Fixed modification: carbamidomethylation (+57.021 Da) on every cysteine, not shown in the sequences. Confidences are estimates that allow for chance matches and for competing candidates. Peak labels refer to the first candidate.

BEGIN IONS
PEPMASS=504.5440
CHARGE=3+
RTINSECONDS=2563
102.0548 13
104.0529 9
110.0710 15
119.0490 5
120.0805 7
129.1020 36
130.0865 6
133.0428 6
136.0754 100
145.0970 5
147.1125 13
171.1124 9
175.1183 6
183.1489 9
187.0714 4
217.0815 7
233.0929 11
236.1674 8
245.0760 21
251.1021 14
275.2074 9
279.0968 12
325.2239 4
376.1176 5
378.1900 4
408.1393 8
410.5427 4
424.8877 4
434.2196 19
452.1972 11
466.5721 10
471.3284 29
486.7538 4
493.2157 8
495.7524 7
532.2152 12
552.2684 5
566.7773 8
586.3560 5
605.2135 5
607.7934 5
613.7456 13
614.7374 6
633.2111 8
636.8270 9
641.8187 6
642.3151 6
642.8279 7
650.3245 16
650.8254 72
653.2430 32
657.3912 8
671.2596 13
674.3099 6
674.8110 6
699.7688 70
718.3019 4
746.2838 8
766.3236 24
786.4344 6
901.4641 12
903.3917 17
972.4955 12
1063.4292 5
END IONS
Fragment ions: 110.0710 imm(H) | 133.0428 imm(C(cam)) | 136.0754 imm(Y) | 171.1124 b2 | 175.1183 y1 | 452.1972 y7 2+ | 493.2157 y4 | 532.2152 y8 2+ | 613.7456 y9 2+ | 653.2430 y5 | 671.2596 y10 2+ | 699.7688 y11 2+ | 746.2838 b6 | 766.3236 y6 | 903.3917 y7 | 1063.4292 y8
Possible peptides:
- IGDYCHICGTCR: near certain
Calculated monoisotopic mass: 1510.6115 Da
Share of listed intensity explained: 41%
Bond coverage: 9 of 11
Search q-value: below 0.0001
Residues whose order the peaks leave open: G9-C11
Likely co-fragmented peptide: YDEMADEADPVKK [z=3] - 147.1125 y1 | 275.2074 y2 | 279.0968 b2 | 408.1393 b3 | 471.3284 y4 | 586.3560 y5 | 657.3912 y6 | 786.4344 y7 | 901.4641 y8 | 972.4955 y9

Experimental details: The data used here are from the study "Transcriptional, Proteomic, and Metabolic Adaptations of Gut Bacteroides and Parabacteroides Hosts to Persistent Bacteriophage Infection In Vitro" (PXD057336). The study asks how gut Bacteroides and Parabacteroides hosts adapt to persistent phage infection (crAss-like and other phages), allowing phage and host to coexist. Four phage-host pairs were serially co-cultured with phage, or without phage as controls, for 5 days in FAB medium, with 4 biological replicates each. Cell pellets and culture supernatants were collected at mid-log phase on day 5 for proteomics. Enzyme: trypsin. Instrument used: Orbitrap Exploris 480. Fragmentation used: HCD.